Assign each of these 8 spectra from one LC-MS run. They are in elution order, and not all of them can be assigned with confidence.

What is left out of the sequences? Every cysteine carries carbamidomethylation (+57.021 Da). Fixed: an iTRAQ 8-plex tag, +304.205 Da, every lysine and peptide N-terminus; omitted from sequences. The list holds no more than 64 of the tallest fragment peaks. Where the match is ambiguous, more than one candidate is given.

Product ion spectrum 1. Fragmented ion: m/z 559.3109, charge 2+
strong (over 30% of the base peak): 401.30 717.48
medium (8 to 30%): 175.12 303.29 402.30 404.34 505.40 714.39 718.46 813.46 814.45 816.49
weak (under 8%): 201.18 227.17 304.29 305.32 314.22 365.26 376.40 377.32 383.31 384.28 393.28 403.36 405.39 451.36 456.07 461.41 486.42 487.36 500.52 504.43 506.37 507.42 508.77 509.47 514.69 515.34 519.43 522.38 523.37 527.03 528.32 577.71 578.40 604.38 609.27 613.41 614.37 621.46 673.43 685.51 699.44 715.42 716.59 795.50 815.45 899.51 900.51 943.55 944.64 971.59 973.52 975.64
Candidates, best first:
1) VTPDPER (prob. 0.80)
Fragment annotation: y1 175.12; y3 401.30; y5 613.41; y6 714.39; b1 404.34; b2 505.40; b4 717.48; b6 943.55; y3-H2O 383.31; b2-H2O 487.36; a1 376.40; y3 M+1 402.30; b1 M+1 405.39; b2 M+1 506.37; y5 M+1 614.37; y6 M+1 715.42; b4 M+1 718.46; b6 M+1 944.64

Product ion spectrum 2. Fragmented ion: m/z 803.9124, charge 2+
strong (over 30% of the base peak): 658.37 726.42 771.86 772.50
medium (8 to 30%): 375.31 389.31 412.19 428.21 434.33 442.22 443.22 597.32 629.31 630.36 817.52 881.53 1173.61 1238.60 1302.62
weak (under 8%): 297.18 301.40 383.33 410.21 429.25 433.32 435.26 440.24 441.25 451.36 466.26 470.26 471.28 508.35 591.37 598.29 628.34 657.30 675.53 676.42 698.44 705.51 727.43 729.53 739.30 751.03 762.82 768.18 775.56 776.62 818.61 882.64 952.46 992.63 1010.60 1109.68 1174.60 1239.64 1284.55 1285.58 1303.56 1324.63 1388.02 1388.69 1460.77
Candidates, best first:
1) EYEPEM[Oxidation]GK (prob. 0.90)
Mods: oxidation on M6
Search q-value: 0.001
Fragment annotation: y1 451.36; y2 508.35; y5 881.53; y6 1010.60; y7 1173.61; b1 434.33; b2 597.32; b3 726.42; b5 952.46; y1-H2O 433.32; y6-H2O 992.63; a3 698.44; b1 M+1 435.26; b2 M+1 598.29; b3 M+1 727.43; y5 M+1 882.64; y7 M+1 1174.60

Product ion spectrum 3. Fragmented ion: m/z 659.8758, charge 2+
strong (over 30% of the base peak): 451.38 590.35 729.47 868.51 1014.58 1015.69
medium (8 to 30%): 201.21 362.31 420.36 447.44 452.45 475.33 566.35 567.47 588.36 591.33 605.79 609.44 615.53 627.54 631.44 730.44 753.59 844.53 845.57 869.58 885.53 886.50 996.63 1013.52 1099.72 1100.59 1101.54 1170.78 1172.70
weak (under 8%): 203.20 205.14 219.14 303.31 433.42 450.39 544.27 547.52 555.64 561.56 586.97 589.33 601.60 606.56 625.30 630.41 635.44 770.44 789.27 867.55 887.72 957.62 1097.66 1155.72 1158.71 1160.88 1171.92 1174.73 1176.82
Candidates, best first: no confident match

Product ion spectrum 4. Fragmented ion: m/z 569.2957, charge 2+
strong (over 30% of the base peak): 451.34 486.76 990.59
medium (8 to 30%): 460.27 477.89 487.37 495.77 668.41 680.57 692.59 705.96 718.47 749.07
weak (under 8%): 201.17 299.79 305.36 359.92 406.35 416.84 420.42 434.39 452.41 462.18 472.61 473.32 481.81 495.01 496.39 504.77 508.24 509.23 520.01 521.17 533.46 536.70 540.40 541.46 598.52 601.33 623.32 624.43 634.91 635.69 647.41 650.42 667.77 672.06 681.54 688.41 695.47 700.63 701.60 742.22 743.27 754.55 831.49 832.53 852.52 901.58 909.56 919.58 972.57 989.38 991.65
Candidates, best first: no reliable match

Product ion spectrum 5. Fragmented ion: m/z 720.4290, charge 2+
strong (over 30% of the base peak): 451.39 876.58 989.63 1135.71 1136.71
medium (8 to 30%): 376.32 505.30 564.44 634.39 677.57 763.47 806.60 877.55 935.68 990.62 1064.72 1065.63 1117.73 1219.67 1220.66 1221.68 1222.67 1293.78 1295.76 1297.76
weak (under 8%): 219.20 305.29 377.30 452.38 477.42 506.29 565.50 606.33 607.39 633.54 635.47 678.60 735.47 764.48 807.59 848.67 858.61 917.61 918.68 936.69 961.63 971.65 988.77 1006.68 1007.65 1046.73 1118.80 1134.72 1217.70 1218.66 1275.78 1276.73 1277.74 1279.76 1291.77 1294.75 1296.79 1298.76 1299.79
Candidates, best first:
1) AEEELIK (prob. 0.95)
Mods: only the fixed ones
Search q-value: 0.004
Fragment annotation: y1 451.39; y2 564.44; y3 677.57; y4 806.60; y5 935.68; y6 1064.72; b1 376.32; b2 505.30; b3 634.39; b4 763.47; b5 876.58; b6 989.63; y5-H2O 917.61; y6-H2O 1046.73; b5-H2O 858.61; b6-H2O 971.65; a2 477.42; a3 606.33; a4 735.47; a6 961.63; b1 M+1 377.30; y1 M+1 452.38; b2 M+1 506.29; y2 M+1 565.50; b3 M+1 635.47; y3 M+1 678.60; b4 M+1 764.48; y4 M+1 807.59; b5 M+1 877.55; y5 M+1 936.69; b6 M+1 990.62; y6 M+1 1065.63

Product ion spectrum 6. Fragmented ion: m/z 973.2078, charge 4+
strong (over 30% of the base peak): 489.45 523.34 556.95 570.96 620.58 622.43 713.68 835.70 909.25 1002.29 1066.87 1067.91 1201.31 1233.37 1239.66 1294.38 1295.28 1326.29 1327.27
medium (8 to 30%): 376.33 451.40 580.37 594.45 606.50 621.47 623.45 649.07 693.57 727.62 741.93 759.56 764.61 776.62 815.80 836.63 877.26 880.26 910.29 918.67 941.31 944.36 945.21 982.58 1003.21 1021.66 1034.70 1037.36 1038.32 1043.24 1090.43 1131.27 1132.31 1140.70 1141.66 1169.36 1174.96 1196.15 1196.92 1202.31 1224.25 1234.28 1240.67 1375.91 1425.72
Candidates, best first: unknown

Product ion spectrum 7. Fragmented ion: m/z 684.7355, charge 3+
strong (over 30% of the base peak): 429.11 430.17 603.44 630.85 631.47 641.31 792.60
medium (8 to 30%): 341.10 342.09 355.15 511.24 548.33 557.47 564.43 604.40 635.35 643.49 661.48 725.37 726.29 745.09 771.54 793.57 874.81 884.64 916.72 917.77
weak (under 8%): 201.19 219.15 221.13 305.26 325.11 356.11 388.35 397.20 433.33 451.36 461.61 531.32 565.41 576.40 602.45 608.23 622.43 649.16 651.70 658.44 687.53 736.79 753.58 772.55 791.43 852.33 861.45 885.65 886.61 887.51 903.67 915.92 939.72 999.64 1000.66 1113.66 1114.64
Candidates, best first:
1) YPGAVLSGNLPDLK (prob. 0.45)
Fragment annotation: y1 451.36; y2 564.43; y9²⁺ 630.85; b3 622.43; b11²⁺ 687.53; y1-H2O 433.33; y3-H2O 661.48; b5 or b13-H2O²⁺ 792.60

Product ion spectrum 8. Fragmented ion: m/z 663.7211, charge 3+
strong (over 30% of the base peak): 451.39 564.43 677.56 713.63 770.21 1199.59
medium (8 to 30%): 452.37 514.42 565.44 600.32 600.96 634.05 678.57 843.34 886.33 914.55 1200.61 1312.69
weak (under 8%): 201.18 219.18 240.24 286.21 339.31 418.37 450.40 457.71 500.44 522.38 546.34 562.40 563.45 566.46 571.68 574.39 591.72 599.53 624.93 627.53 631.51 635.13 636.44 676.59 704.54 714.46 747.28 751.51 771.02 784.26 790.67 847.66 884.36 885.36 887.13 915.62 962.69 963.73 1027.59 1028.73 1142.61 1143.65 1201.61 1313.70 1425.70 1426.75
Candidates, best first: unknown

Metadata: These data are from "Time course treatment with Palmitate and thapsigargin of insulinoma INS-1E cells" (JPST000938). The sample is from Rattus rattus. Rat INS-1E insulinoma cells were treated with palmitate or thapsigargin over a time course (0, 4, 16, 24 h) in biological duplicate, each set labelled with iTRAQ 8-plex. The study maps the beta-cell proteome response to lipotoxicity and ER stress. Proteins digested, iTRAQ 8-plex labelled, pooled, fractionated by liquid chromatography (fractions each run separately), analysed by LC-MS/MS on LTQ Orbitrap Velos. Conditions of this sample: material: INS-1E insulinoma cells; strain: INS-1E. Digest: trypsin. Data were collected with CID fragmentation on LTQ Orbitrap Velos. The fragment scans are low resolution (about ±0.5 m/z).